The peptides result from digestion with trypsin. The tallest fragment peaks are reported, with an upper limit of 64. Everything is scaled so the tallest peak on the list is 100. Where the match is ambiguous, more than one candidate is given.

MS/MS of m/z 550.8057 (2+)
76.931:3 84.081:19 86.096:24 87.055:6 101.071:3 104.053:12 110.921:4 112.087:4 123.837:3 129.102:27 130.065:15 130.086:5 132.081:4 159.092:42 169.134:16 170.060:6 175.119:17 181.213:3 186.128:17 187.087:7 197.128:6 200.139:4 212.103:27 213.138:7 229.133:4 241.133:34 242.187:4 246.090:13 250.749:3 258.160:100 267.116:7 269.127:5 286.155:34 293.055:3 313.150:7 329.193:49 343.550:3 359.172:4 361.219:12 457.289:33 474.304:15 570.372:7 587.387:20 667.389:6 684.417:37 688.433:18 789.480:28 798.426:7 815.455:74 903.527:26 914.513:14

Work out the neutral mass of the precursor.
Applying (m/z − 1.00728) × 2 yields 1099.597 Da.

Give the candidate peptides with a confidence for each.
- WVMNIKPGR (prob. 0.99)

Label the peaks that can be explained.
{"a2": 258.160, "y7": 815.455, "y3": 329.193, "immonium W": 159.092, "y6": 684.417, "b2": 286.155, "y4": 457.289, "immonium L/I": 86.096, "immonium K-17": 84.081, "y1": 175.119, "internal MN": 246.090, "immonium M": 104.053, "y5": 570.372, "y7-17": 798.426, "y6-17": 667.389, "immonium N": 87.055, "internal MNI": 359.172, "immonium R-17": 112.087, "internal IK": 242.187}
Looks chimeric with: VPNTTLISVR (2+), giving b2 197.128, y3 361.219, y4 474.304, y5 587.387, y6 688.433, y7 789.480, y8 903.527